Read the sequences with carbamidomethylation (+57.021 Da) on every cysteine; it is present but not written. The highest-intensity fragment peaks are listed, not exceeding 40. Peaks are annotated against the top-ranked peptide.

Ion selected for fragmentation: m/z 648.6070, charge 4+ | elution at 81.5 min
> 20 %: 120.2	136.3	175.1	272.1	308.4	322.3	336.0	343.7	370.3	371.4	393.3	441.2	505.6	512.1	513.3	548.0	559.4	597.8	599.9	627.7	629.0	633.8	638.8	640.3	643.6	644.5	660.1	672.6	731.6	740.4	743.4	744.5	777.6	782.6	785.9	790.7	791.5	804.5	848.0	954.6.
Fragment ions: 175.1 = y1 | 308.4 = b5++ or y5++ | 343.7 = b6++ | 393.3 = b7++ | 597.8 = y11++ | 660.1 = y19+++ or b19+++ | 672.6 = y6 | 731.6 = y14-H2O++ | 740.4 = y14++ | 743.4 = y7 | 744.5 = y7 isotope
Leading candidate: (+43.01)-HSPIHAVLLTNGDVDHVAGLLTLR, likely, 65%
Measured neutral mass: 2590.399 Da

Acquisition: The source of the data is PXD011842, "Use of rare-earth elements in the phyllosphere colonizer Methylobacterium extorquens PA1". Source species: Methylorubrum extorquens PA1. Sample conditions: strain: PA1; material: bacterial cells. Peptides were produced with trypsin as the protease. Setup: Orbitrap Fusion, HCD. Low-resolution MS/MS; allow 0.5 m/z on fragment masses.